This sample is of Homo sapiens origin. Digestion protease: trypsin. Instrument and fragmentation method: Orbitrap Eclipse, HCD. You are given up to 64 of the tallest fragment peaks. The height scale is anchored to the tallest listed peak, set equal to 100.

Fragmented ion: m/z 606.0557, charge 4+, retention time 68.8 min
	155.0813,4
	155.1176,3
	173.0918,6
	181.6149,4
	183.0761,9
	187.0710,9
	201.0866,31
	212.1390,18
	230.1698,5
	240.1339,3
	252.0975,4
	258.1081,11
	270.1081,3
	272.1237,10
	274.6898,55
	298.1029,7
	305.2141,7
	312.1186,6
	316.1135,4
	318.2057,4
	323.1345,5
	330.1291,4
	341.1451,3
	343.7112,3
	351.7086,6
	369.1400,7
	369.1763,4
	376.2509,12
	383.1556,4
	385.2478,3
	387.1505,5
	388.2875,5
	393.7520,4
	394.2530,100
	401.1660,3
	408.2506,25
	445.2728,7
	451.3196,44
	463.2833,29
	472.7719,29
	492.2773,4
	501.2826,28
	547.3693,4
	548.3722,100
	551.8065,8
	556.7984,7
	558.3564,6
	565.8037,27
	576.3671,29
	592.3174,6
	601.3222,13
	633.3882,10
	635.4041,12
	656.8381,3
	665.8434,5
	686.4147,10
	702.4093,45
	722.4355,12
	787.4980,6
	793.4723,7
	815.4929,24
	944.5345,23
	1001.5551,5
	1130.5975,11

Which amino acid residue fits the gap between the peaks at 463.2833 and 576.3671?
The match is leucine or isoleucine (L/I): gap 113.0838, residue mass 113.0841.

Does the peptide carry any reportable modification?
Yep: a TMTpro tag on the N-terminus, phosphorylation on S5 and a TMTpro tag on K18.

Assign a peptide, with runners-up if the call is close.
- (+304.21)-ASLGS(+79.97)LEGEAEAEASSPK(+304.21) (0.99)

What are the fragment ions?
451.3196 -> y1+, 548.3722 -> y2+, 274.6898 -> y2++, 635.4041 -> y3+, 318.2057 -> y3++, 722.4355 -> y4+, 793.4723 -> y5+, 376.2509 -> b1+, 463.2833 -> b2+, 576.3671 -> b3+, 633.3882 -> b4+, 445.2728 -> b2-H2O+, 558.3564 -> b3-H2O+, 702.4093 -> b5-H3PO4+, 815.4929 -> b6-H3PO4+, 944.5345 -> b7-H3PO4+, 1001.5551 -> b8-H3PO4+, 1130.5975 -> b9-H3PO4+, 173.0918 -> int(EA-CO), 183.0761 -> int(EA-H2O), 187.0710 -> int(EG), 201.0866 -> int(EA), 258.1081 -> int(GEA), 272.1237 -> int(AEA), 298.1029 -> int(EGE-H2O), 312.1186 -> int(EAE-H2O), 316.1135 -> int(EGE), 330.1291 -> int(EAE), 387.1505 -> int(EGEA), 401.1660 -> int(EAEA), 305.2141 -> tag ion

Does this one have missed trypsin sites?
None were missed.

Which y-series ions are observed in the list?
y1, y2, y3, y4 and y5.